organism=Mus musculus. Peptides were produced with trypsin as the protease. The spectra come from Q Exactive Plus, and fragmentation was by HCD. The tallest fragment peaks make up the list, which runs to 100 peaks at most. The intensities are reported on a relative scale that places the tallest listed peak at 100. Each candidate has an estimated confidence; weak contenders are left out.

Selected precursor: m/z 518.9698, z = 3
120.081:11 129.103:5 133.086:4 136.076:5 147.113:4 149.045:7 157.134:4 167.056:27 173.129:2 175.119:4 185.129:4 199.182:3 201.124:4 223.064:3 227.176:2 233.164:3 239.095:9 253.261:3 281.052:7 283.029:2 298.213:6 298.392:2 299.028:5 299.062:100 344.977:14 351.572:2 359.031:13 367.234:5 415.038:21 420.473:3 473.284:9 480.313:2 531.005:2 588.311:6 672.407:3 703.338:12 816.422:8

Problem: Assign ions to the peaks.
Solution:
175.119: y(1)+
473.284: y(4)+
588.311: y(5)+
703.338: y(6)+
816.422: y(7)+
185.129: b(2)+
298.213: b(3)+
157.134: a(2)+

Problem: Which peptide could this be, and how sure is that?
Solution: IALLQSLLDDANLR
Assignment confidence: confident, 99%